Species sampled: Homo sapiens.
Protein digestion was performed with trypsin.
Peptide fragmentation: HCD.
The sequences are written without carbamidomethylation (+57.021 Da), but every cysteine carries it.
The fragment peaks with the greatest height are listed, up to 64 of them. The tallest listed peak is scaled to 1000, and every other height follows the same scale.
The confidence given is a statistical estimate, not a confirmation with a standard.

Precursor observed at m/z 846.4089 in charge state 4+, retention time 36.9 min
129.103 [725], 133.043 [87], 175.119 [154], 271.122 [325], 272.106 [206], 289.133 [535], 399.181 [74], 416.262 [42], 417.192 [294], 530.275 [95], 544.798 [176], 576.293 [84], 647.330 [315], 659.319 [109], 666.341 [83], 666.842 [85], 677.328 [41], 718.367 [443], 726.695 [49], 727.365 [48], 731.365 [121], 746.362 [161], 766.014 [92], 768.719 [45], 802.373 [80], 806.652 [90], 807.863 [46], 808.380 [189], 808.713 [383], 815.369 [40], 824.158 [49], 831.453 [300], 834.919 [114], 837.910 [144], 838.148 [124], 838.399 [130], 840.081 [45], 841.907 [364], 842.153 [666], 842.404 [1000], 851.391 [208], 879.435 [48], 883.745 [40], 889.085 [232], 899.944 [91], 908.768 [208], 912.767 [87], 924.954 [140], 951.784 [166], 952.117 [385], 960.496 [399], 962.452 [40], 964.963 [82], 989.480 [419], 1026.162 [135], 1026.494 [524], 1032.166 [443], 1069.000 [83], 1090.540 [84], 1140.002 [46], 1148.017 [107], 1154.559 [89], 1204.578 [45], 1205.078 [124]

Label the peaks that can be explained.
175.119	y1 +R
416.262	y3 +QL
576.293	y4 +C
647.330	y5 +A
718.367	y6 +A
831.453	y7 +L
960.496	y8 +E
544.798	y9++ +K
666.341	y11++ +NE
924.954	y15++
726.695	y18+++ +SNK
1204.578	y20++ +TE
908.768	y23+++ +STQ
951.784	y24+++ +E
989.480	y25+++ +L
1032.166	y26+++ +Q
289.133	b2 +CK
417.192	b3 +Q
530.275	b4 +L
659.319	b5 +E
1148.017	b19++
808.380	b20+++ +K
851.391	b21+++ +E
889.085	b22+++ +L
912.767	b23+++ +A
271.122	b2-H2O
272.106	b2-NH3
399.181	b3-H2O
133.043	a1
841.907	parent-H2O++++
842.153	parent-NH3++++
666.842	y11++ isotope
808.713	b20+++ isotope
842.404	parent-NH3++++ isotope
952.117	y24+++ isotope
1205.078	y20++ isotope

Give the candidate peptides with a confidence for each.
CKQLESTQTESNKKMEENEKELAACQLR
Confidence: 0.99

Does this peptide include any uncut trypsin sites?
The sequence shows 4: after K2, K13, K14 and K20.

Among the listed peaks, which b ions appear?
b2, b3, b4, b5, b19, b20, b21, b22 and b23.